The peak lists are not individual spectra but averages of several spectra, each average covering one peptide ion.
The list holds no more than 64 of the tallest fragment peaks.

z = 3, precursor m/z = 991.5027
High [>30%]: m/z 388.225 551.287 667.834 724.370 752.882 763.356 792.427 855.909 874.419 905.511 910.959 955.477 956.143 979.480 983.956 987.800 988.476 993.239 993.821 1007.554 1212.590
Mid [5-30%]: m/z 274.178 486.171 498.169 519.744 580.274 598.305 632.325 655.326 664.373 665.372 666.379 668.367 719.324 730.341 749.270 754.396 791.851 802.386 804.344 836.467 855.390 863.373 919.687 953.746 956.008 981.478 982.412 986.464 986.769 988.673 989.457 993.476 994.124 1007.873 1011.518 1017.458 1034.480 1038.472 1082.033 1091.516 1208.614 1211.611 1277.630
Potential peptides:
* LAFHPQDNNIIAIGMEDSTIQIYNVR [highly likely, 90%]
Formula: C131H206N36O41S | Monoisotopic mass: 2971.4862 Da | Order not fixed by the main ion series: L1-I11, M15-E16, D17-S18, V25-R26
Fragment ions: 274.178 (y2) | 388.225 (y3) | 551.287 (y4) | 632.325 (b11(2+)) | 664.373 (y5) | 667.834 (b12(2+)) | 724.370 (b13(2+)) | 752.882 (b14(2+)) | 763.356 (y13(2+)) | 792.427 (y6) | 874.419 (b16-NH3(2+)) | 905.511 (y7) | 983.956 (b18(2+)) | 1034.480 (b19(2+)) | 1082.033 (b20-H2O(2+)) | 1208.614 (y10) | 1211.611 (b22(2+))

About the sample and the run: In terms of species, the sample is from Zea mays. Fragmentation = CID.